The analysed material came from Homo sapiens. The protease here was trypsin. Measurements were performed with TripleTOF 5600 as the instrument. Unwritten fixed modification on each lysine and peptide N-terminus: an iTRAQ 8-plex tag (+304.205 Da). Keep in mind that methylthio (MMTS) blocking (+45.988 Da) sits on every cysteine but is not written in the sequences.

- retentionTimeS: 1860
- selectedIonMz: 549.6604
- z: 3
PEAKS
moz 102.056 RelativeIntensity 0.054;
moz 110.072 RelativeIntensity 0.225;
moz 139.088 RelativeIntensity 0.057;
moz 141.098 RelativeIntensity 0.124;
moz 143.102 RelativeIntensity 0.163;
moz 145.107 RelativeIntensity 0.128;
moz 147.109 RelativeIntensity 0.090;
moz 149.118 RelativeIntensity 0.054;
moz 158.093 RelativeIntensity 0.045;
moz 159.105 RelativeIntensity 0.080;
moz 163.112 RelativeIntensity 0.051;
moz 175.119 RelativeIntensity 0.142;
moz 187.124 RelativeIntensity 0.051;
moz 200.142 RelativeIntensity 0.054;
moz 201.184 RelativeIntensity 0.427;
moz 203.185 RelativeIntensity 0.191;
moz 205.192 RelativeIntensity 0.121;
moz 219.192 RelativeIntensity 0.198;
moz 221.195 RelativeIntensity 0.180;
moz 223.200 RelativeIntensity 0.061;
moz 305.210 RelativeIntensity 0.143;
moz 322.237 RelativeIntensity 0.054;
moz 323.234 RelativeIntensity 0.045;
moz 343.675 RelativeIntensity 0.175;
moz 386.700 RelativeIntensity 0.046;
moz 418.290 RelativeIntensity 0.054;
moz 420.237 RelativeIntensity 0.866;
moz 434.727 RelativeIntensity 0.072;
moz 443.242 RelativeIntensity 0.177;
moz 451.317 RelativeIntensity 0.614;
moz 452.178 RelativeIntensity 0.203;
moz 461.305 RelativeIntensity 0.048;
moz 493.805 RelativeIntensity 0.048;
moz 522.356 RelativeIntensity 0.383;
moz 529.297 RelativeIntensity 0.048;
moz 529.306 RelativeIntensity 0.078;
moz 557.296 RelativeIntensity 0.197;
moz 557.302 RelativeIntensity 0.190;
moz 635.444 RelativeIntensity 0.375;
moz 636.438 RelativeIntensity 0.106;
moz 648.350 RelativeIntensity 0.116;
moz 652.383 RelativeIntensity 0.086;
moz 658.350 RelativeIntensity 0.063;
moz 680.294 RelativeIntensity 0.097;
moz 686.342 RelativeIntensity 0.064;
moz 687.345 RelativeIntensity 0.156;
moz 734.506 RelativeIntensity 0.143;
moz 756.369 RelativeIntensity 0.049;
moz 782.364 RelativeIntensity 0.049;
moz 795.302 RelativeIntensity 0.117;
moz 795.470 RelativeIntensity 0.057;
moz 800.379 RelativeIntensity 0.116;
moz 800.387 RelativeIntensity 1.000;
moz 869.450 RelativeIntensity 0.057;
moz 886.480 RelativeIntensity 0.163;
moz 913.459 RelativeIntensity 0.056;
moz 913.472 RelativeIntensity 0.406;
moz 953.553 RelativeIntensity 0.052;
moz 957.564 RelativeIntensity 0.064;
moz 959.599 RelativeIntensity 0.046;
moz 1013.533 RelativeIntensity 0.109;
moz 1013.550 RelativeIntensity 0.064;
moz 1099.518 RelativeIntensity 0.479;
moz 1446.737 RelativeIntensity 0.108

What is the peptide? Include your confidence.
DHENIVIAK 99%

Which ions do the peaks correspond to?
m/z 102.056: Imm-E
m/z 110.072: Imm-H
m/z 343.675: b(3)^2
m/z 420.237: b(1)
m/z 451.317: y(1)
m/z 522.356: y(2)
m/z 529.306: a(2)
m/z 557.296: b(2)
m/z 635.444: y(3)
m/z 658.350: a(3)
m/z 686.342: b(3)
m/z 734.506: y(4)
m/z 782.364: b(4)-18
m/z 800.387: b(4)
m/z 913.472: b(5)

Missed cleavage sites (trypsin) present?
Missed sites: 0.

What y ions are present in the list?
y1, y2, y3 and y4.

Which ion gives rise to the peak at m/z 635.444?
The peak at m/z 635.444 is the ion y(3), which here means the last 3 residues (IAK), charge 1+.

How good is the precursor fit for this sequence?
A theoretical m/z of 549.6610 puts the error at -1.2 ppm.